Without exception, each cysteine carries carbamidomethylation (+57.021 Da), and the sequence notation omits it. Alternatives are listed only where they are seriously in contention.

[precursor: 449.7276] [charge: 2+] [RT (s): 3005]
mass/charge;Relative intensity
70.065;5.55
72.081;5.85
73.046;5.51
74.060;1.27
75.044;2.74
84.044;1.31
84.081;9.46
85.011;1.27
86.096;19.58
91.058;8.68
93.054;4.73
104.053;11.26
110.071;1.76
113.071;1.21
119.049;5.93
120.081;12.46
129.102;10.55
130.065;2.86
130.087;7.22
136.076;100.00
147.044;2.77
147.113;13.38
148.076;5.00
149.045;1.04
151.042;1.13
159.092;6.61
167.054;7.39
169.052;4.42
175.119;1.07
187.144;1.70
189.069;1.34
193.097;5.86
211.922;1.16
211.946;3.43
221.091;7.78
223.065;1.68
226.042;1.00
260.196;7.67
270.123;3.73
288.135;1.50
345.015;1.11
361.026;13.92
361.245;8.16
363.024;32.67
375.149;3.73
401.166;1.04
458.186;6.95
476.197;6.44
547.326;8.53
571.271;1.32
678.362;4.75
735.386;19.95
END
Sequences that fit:
#1 YGMWTIK [near certain, 99%]
Modifications: none
Chemical formula: C43H63N9O10S
Error: -1.3 ppm
Share of listed intensity explained: 64%
Source protein: Complement C5 (C5, P01031)
Residues: 196-202
Taxon: Homo sapiens
Residues whose order the peaks leave open: none
Ion assignments: imm T 74.060, imm K-NH3 84.081, imm L/I 86.096, imm M 104.053, y1-H2O 129.102, y1-NH3 130.087, imm Y 136.076, y1 147.113, imm W 159.092, internal GM 189.069, a2 193.097, b2 221.091, y2 260.196, internal WT-H2O 270.123, internal WT 288.135, y3 361.245, internal GMW 375.149, internal GMWT 476.197, y4 547.326, y5 678.362, y6 735.386

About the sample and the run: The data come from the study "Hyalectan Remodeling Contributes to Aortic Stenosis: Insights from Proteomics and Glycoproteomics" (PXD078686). The analysed material came from Homo sapiens. Human aortic valve leaflets from heart transplant donors (controls) and from patients with calcific aortic valve disease, the latter split into noncalcified and calcified regions, were profiled by extracellular matrix proteomics to study hyalectan remodelling. This dataset holds the guanidine hydrochloride (core matrisome) extracts. Experimental condition: material: aortic valve leaflet; extract: 4 M guanidine hydrochloride extract (core matrisome), deglycosylated. Digestion enzyme: trypsin. The spectra come from Q Exactive HF, and fragmentation was by HCD.